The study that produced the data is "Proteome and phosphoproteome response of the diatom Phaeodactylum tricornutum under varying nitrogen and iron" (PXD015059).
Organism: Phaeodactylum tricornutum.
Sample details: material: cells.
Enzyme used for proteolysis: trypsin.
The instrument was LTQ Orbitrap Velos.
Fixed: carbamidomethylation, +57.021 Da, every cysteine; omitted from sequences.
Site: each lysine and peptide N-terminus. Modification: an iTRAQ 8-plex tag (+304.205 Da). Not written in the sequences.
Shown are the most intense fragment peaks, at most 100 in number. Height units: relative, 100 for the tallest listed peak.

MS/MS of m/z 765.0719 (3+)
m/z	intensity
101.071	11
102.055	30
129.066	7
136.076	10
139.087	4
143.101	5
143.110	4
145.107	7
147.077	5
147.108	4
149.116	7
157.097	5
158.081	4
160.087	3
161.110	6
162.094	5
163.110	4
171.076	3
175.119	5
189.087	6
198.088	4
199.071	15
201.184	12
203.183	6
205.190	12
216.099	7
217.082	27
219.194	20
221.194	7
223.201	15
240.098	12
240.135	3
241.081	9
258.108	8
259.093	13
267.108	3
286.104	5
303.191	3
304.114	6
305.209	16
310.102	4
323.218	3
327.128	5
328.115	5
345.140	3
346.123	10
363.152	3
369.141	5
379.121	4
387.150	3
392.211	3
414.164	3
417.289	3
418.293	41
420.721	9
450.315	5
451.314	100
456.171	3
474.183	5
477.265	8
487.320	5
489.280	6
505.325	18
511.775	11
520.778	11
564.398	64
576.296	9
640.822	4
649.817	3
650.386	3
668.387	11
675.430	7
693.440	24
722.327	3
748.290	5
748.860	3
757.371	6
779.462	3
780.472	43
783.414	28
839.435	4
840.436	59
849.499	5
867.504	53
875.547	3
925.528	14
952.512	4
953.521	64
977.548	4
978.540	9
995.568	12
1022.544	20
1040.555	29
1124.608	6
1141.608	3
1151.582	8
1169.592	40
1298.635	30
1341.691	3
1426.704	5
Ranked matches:
1. LSYDGLSEEQSSEIK (prob. 99%)
PTMs: only the fixed ones
Elemental formula: C85[13C]14H161N23[15N]2O36
Error: -0.3 ppm
Bonds covered: 14 of 14
Protein: Uncharacterized protein (PHATRDRAFT_50051, B7GCR7)
Position in protein: 171-185
Measured neutral mass: 2292.194 Da
Annotation: 101.07 = imm Q, 102.06 = imm E, 136.08 = imm Y, 189.09 = internal SE-28, 199.07 = internal SE-18, 217.08 = internal SE, 240.10 = internal EQ-18, 241.08 = internal EE-18, 258.11 = internal EQ, 259.09 = internal EE, 286.10 = internal SSE-18, 304.11 = internal SSE, 305.21 = whole tag, 327.13 = internal EQS-18, 345.14 = internal EQS, 346.12 = internal SEE, 369.14 = internal EEQ-18, 387.15 = internal EEQ, 418.29 = b1, 451.31 = y1, 474.18 = internal SEEQ, 487.32 = b2-18, 489.28 = y6-18^2, 505.33 = b2, 564.40 = y2, 668.39 = b3, 675.43 = y3-18, 693.44 = y3, 780.47 = y4, 783.41 = b4, 840.44 = b5, 849.50 = y5-18, 867.50 = y5, 925.53 = a6, 953.52 = b6, 977.55 = y6-18, 978.54 = y6-17, 995.57 = y6, 1022.54 = b7-18, 1040.56 = b7, 1124.61 = y7, 1151.58 = b8-18, 1169.59 = b8, 1298.64 = b9, 1426.70 = b10